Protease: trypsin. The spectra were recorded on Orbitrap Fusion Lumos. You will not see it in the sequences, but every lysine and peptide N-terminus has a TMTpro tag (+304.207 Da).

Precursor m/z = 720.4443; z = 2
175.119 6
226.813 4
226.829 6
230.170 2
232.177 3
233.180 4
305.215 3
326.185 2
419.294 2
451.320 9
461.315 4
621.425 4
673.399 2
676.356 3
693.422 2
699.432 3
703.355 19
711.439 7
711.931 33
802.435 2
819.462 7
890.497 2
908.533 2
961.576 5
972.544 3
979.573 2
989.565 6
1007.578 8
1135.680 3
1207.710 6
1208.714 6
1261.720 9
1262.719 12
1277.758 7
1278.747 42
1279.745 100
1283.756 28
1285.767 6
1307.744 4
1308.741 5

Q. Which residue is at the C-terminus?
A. Residue: lysine (K).

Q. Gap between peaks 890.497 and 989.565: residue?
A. The peaks are 99.068 apart, matching valine (V) with residue mass 99.068.

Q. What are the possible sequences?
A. RAASEAVK, near certain

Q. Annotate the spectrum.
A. 451.320: y1+ +K; 621.425: y3+ +AV; 908.533: y6+ +ASE; 979.573: y7+ +A; 461.315: b1+ +R; 819.462: b5+; 890.497: b6+ +A; 989.565: b7+ +V; 673.399: b4-NH3+; 802.435: b5-NH3+; 972.544: b7-NH3+; 961.576: a7+; 711.439: prec-H2O++; 711.931: prec-NH3++; 305.215: tag ion

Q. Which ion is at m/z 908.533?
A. The annotation at m/z 908.533 is y6+, which stands for the last 6 residues (ASEAVK), charge 1+.

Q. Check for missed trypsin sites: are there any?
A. The number of missed sites is 1: after R1.